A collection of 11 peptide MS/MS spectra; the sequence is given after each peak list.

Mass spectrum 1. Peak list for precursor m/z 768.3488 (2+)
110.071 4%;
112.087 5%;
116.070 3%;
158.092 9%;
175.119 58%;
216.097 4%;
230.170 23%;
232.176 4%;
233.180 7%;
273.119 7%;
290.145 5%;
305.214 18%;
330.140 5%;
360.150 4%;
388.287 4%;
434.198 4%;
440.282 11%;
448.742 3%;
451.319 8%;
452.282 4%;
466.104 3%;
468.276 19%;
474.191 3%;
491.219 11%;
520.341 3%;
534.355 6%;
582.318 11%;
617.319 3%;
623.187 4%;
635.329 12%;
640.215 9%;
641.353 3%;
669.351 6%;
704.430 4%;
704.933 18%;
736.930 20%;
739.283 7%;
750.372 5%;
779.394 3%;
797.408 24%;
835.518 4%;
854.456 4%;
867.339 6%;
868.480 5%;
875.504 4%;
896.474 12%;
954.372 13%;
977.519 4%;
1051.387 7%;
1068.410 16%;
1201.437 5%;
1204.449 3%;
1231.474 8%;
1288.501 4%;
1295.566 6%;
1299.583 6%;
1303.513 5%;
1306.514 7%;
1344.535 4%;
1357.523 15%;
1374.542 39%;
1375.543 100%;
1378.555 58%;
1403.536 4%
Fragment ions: y1 +R 175.119, y2 +D 290.145, y4 +GS 434.198, y5 +G 491.219, y6 +C[+45.9877] 640.215, y7 +V 739.283, y8 +Q 867.339, y9 +S 954.372, y10 +N 1068.410, b1 +[+304.2071]-Y 468.276, b2 +N 582.318, b3 +S 669.351, b4 +Q 797.408, b5 +V 896.474, y1-NH3 158.092, y2-NH3 273.119, y3-NH3 360.150, y5-NH3 474.191, y6-NH3 623.187, y10-NH3 1051.387, b4-H2O 779.394, b10-NH3 1344.535, a1 440.282, a3 641.353, a5 868.480, internal NSQ 330.140, imm(R-NH3) 112.087, whole tag 305.214
Match: [+304.2071]-YNSQVC[+45.9877]GGSDR - 0.90
Source protein: Integrin beta-2 (Itgb2, P11835) | Position in protein: 545-555 | Organism: Mus musculus | Precursor neutral mass: 1534.683 Da

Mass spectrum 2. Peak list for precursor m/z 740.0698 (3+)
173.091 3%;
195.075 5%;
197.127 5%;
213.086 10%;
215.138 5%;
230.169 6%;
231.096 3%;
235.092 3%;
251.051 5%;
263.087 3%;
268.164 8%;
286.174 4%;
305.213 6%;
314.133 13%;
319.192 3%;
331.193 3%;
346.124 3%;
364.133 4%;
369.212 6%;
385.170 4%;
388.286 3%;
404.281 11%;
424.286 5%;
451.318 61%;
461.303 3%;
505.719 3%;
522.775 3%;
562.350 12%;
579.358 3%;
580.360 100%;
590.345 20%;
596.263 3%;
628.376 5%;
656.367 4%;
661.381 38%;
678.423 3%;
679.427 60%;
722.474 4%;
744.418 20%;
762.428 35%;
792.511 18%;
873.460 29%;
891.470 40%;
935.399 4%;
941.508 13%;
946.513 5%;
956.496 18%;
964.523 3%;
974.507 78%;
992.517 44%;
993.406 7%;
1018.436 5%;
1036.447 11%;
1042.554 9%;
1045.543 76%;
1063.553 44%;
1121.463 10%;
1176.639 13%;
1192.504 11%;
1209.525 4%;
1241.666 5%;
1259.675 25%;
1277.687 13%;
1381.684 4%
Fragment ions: y1 +K[+304.2071] 451.318, y2 +E 580.360, y3 +V 679.427, y4 +L 792.511, y5 +C[+45.9877] 941.508, y6 +T 1042.554, b1 +[+304.2071]-V 404.281, b2 +G 461.303, b3 +E 590.345, b4 +A 661.381, b5 +T 762.428, b6 +E 891.470, b7 +T 992.517, b8 +A 1063.553, b9 +L 1176.639, b10 +T 1277.687, b5-H2O 744.418, b6-H2O 873.460, b7-H2O 974.507, b8-H2O 1045.543, b10-H2O 1259.675, a3 562.350, a7 964.523, internal AT 173.091, internal LT-H2O 197.127, internal TE-H2O 213.086, internal LT 215.138, internal TE 231.096, internal C[+45.9877]L-CO 235.092, internal TC[+45.9877] 251.051, internal C[+45.9877]L 263.087, internal TAL-H2O 268.164, internal TAL 286.174, internal LTC[+45.9877]-H2O 346.124, internal LTC[+45.9877] 364.133, whole tag 305.213
Match: [+304.2071]-VGEATETALTC[+45.9877]LVEK[+304.2071] - 0.90
Precursor neutral mass: 2217.188 Da

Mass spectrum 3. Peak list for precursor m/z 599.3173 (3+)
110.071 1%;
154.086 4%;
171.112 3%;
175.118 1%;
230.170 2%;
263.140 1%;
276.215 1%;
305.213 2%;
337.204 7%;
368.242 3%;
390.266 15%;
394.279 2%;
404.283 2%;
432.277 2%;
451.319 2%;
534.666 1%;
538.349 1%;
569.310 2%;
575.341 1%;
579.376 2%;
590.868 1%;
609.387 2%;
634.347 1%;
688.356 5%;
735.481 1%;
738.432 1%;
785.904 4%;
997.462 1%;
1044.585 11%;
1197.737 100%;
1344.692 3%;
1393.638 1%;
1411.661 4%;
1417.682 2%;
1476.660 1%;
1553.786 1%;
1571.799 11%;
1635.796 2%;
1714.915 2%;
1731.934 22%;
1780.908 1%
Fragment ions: y1 +K[TMTpro] 451.319, y3 +GA 579.376, y4 +R 735.481, y4++ 368.242, y7 +GHD 1044.585, y10 +GQD 1344.692, b4-CH4SO 688.356, b7-CH4SO 997.462, imm(H) 110.071, whole tag 305.213
Match: [TMTpro]-M[Oxidation]GQDGHDRGAK[TMTpro] - 0.90
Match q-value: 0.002 | Source protein: Methylmalonyl-CoA mutase, mitochondrial (Mmut, P16332) | Position in protein: 620-630 | Organism: Mus musculus | Precursor neutral mass: 1794.930 Da

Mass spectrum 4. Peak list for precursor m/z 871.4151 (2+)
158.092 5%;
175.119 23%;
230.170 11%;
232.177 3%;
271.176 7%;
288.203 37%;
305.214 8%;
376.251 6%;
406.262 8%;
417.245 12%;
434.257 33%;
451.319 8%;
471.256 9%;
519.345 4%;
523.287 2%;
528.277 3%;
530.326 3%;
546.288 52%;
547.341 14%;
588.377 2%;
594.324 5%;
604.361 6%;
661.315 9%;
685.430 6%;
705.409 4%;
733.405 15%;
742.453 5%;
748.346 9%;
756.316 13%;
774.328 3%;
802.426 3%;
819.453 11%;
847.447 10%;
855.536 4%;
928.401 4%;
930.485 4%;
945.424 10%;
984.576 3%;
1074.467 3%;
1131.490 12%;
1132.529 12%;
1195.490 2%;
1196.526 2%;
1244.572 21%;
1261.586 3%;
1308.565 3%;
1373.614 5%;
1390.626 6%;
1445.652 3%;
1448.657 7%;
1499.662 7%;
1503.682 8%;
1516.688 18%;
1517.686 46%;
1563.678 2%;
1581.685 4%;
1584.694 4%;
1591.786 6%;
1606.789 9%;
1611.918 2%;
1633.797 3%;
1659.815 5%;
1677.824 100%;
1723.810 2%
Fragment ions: y1 +R 175.119, y2 +L 288.203, y3 +E 417.245, y4 +E 546.288, y5 +D 661.315, y6 +S 748.346, y10 1195.490, y11 +L 1308.565, b1 +[TMTpro]-E 434.257, b2 +L 547.341, b3 +G 604.361, b4 +E 733.405, b5 +N 847.447, y1-NH3 158.092, y2-NH3 271.176, y4-H2O 528.277, y8-CH4SO 945.424, y9-CH4SO 1074.467, y10-CH4SO 1131.490, y11-CH4SO 1244.572, b6-CH4SO 930.485, b9-CH4SO 1261.586, b10-CH4SO 1390.626, a1 406.262, a2 519.345, a4 705.409, a5 819.453, whole tag 305.214
Match: [TMTpro]-ELGENM[Oxidation]SDEELR - 0.99
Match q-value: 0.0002 | Source protein: Centrin-3 (Cetn3, O35648) | Position in protein: 129-140 | Organism: Mus musculus | Precursor neutral mass: 1740.816 Da

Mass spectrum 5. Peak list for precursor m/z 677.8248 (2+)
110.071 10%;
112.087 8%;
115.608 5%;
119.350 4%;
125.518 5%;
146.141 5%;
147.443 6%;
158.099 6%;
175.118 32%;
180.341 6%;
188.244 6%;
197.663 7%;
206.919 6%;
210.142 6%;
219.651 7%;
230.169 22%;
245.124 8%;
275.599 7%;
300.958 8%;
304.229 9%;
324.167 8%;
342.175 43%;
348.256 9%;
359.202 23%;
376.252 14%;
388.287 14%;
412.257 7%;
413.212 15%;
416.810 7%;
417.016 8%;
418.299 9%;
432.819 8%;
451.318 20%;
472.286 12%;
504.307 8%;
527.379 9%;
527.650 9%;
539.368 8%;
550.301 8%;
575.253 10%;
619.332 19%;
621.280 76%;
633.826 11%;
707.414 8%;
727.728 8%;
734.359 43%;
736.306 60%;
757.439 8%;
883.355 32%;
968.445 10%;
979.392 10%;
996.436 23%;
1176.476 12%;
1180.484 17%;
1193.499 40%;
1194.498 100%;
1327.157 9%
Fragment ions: y1 +R 175.118, y3 +PS 359.202, y4 +L 472.286, y5 +C[+45.9877] 621.280, y6 +D 736.306, y8 +QD 979.392, b1 +[+304.2071]-A 376.252, b2 +Q 504.307, b3 +D 619.332, b4 +D 734.359, b5 +C[+45.9877] 883.355, b6 +L 996.436, y2-NH3 245.124, y3-NH3 342.175, a1 348.256, a6 968.445, imm(R-NH3) 112.087
Match: [+304.2071]-AQDDC[+45.9877]LPSR - 0.90
Source protein: Histidine-rich glycoprotein (Hrg, Q9ESB3) | Position in protein: 85-93 | Organism: Mus musculus | Precursor neutral mass: 1353.635 Da

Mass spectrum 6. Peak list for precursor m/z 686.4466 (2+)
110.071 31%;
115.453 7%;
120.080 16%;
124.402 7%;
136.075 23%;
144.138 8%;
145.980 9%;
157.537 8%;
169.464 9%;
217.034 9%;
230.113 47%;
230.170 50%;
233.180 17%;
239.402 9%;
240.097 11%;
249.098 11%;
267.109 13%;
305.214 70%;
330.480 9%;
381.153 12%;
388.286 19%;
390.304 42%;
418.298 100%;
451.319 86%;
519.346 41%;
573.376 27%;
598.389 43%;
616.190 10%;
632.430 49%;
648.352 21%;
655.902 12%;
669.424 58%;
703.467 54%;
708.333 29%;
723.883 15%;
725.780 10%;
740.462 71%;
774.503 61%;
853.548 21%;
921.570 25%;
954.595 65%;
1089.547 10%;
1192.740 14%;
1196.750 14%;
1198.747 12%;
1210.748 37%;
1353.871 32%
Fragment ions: y1 +K[TMTpro] 451.319, y2 +F 598.389, y3 +A 669.424, y4 +A 740.462, y5 +L 853.548, y6 +T 954.595, b1 +[TMTpro]-I 418.298, b2 +T 519.346, b3 +L 632.430, b4 +A 703.467, b5 +A 774.503, b6 +F 921.570, a1 390.304, imm(F) 120.080, whole tag 305.214
Match: [TMTpro]-ITLAAFK[TMTpro] - 0.99
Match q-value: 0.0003 | Source protein: Ubiquitin carboxyl-terminal hydrolase 47 (Usp47, Q8BY87) | Position in protein: 1061-1067 | Organism: Mus musculus | Precursor neutral mass: 1370.879 Da

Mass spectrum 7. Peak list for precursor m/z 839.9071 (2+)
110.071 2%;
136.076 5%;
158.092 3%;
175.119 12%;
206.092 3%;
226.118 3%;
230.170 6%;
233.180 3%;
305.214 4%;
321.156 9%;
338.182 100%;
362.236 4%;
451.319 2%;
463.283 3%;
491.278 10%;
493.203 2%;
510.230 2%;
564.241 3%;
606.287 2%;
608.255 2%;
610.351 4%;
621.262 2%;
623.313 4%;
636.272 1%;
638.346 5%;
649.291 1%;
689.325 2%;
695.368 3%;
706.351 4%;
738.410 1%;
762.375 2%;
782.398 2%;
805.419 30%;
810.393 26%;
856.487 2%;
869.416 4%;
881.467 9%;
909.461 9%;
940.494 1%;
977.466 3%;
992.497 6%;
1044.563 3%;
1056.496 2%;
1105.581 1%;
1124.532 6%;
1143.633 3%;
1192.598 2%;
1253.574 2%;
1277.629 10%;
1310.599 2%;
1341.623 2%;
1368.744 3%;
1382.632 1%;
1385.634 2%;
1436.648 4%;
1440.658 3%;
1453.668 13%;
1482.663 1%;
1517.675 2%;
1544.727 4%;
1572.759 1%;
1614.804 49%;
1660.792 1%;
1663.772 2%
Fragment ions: y1 +R 175.119, y2 +Y 338.182, y4 +GD 510.230, y5 +L 623.313, y7 +VM[Oxidation] 869.416, b1 +[TMTpro]-G 362.236, b2 +E 491.278, b3 +F 638.346, b4 +G 695.368, b5 +D 810.393, b6 +V 909.461, b7 +M[Oxidation] 1056.496, b10 +LGD 1341.623, y1-NH3 158.092, y2-NH3 321.156, y4-NH3 493.203, y5-NH3 606.287, y6-CH4SO 706.351, y7-CH4SO 805.419, y9-CH4SO 977.466, y10-CH4SO 1124.532, y11-CH4SO 1253.574, b7-CH4SO 992.497, b8-CH4SO 1105.581, b10-CH4SO 1277.629, a2 463.283, a3 610.351, a5 782.398, a6 881.467, imm(Y) 136.076, whole tag 305.214
Match: [TMTpro]-GEFGDVM[Oxidation]LGDYR - 0.99
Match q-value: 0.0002 | Source protein: Tyrosine-protein kinase CSK (Csk, P41241) | Position in protein: 204-215 | Organism: Mus musculus | Precursor neutral mass: 1677.800 Da

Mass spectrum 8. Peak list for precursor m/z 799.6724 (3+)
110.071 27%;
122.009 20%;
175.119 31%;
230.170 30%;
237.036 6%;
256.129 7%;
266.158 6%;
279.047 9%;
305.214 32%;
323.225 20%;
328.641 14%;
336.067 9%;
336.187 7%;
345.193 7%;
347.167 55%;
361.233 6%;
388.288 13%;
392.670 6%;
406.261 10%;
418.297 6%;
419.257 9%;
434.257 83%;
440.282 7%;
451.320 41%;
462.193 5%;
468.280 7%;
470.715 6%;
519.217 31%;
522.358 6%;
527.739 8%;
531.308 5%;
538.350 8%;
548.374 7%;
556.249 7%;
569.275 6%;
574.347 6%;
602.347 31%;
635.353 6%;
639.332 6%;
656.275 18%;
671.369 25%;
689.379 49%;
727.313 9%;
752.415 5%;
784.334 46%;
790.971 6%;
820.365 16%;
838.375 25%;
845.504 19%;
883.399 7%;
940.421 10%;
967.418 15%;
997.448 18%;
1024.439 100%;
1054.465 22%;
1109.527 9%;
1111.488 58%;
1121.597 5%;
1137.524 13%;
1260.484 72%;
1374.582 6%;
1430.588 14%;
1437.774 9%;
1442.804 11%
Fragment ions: y1 +R 175.119, y3 +GD 347.167, y4 +D 462.193, y5 +G 519.217, y6 +H 656.275, y6++ 328.641, y7 +A 727.313, y8 +G 784.334, y8++ 392.670, y9 +V 883.399, y10 +G 940.421, y10++ 470.715, y11 +G 997.448, y12 +G 1054.465, y12++ 527.739, y13 +G 1111.488, y13++ 556.249, y14 +C[+45.9877] 1260.484, y16 +GL 1430.588, b1 +[+304.2071]-E 434.257, b2 +P 531.308, b3 +A 602.347, b4 +S 689.379, b5 +C[+45.9877] 838.375, b6 +E 967.418, b7 +G 1024.439, b8 +L 1137.524, b4-H2O 671.369, b5-H2O 820.365, a1 406.261, a3 574.347, a8 1109.527, internal SC[+45.9877] 237.036, internal PAS 256.129, internal C[+45.9877]E 279.047, internal C[+45.9877]EG 336.067, imm(H) 110.071, whole tag 305.214
Match: [+304.2071]-EPASC[+45.9877]EGLC[+45.9877]GGGGVGAHGDGDR - 0.90
Source protein: Myosin light chain kinase, smooth muscle (Mylk, Q6PDN3) | Position in protein: 812-833 | Organism: Mus musculus | Precursor neutral mass: 2395.995 Da

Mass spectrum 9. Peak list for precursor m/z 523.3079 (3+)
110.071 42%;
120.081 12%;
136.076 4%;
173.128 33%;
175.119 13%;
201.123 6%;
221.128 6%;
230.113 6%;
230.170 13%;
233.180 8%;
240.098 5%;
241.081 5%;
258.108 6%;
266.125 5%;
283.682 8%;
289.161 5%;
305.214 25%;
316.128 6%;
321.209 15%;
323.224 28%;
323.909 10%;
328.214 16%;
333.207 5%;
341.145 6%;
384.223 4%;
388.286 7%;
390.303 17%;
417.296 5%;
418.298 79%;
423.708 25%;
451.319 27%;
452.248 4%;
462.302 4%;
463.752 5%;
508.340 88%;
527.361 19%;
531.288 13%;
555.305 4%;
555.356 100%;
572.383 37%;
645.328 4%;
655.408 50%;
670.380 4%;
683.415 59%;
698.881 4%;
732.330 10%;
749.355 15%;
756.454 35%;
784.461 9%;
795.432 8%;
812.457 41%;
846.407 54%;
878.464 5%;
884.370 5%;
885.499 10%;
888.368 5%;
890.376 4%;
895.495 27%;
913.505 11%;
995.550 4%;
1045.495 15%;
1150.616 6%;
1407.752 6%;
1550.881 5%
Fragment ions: y1 +K[TMTpro] 451.319, y2 +G 508.340, y3 +F 655.408, y4 +T 756.454, y5 +E 885.499, y7 +HQ 1150.616, b1 +[TMTpro]-I 418.298, b2 +H 555.356, b3 +Q 683.415, b4 +E 812.457, b5 +T 913.505, y6-H2O 995.550, b3-H2O++ 333.207, b4-NH3 795.432, b5-H2O 895.495, a1 390.303, a2 527.361, precursor++ 784.461, internal QE-CO 230.113, internal QE-H2O 240.098, internal QE 258.108, internal HQ 266.125, imm(H) 110.071, imm(F) 120.081, whole tag 305.214
Match: [TMTpro]-IHQETFGK[TMTpro] - 0.99
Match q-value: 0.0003 | Source protein: Splicing factor 3B subunit 3 (Sf3b3, Q921M3) | Position in protein: 102-109 | Organism: Mus musculus | Precursor neutral mass: 1566.902 Da

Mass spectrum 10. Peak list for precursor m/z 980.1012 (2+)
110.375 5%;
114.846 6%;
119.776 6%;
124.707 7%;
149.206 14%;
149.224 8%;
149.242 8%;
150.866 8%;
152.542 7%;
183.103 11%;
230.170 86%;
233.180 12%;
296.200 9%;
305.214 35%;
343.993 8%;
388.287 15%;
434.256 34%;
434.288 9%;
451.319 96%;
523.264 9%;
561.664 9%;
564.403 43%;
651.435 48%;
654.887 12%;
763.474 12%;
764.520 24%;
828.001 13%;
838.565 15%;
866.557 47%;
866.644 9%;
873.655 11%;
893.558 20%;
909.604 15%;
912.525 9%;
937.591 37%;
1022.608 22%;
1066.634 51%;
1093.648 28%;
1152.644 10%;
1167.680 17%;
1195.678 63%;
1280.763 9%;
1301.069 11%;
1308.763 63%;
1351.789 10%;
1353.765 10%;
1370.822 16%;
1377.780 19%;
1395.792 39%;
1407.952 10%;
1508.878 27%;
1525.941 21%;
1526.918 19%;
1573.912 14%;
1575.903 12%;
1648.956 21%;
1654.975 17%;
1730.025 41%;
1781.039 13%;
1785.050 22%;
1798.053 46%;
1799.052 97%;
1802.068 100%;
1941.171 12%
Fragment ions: y1 +K[TMTpro] 451.319, y2 +L 564.403, y3 +S 651.435, y4 +L 764.520, y5 +E 893.558, y6 +E 1022.608, y7 +A 1093.648, y8 +K[TMTpro] 1525.941, y8++ 763.474, b1 +[TMTpro]-E 434.256, b2 +K[TMTpro] 866.557, b3 +A 937.591, b4 +E 1066.634, b5 +E 1195.678, b6 +L 1308.763, b6++ 654.887, b7 +S 1395.792, b8 +L 1508.878, y1-NH3 434.288, b7-H2O 1377.780, a2 838.565, a3 909.604, a5 1167.680, a6 1280.763, whole tag 305.214
Match: [TMTpro]-EK[TMTpro]AEELSLK[TMTpro] - 0.99
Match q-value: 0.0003 | Source protein: Myomesin-1 (Myom1, Q62234) | Position in protein: 228-236 | Organism: Mus musculus | Precursor neutral mass: 1958.188 Da

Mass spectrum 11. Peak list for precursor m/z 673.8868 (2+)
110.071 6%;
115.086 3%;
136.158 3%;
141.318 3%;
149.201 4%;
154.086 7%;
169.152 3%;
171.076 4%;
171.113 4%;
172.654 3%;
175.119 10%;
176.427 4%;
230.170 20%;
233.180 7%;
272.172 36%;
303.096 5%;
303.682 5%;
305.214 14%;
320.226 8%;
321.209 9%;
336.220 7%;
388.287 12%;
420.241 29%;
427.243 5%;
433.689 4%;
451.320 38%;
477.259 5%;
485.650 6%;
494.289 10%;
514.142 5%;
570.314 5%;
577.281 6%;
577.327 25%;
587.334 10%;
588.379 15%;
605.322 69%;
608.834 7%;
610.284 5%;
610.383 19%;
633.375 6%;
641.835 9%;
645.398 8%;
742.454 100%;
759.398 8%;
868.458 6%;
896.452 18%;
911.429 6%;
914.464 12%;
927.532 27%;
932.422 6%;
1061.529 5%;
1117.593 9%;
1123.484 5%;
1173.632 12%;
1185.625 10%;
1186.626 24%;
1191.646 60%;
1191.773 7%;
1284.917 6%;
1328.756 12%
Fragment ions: y1 +K[TMTpro] 451.320, y2 +H 588.379, y3 +G 645.398, y4 +P 742.454, y6 +GQ 927.532, b1 +[TMTpro]-D 420.241, b2 +G 477.259, b3 +Q 605.322, b5 +PG 759.398, b6 +H 896.452, y5-NH3++ 427.243, a3 577.327, a6 868.458, imm(H) 110.071, whole tag 305.214
Match: [TMTpro]-DGQPGHK[TMTpro] - 0.99
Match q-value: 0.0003 | Source protein: Collagen alpha-2(I) chain (Col1a2, Q01149) | Position in protein: 945-951 | Organism: Mus musculus | Precursor neutral mass: 1345.759 Da

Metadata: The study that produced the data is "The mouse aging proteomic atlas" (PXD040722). The biological source of the sample is Mus musculus. Proteins were digested with trypsin. MS used: Orbitrap Fusion Lumos.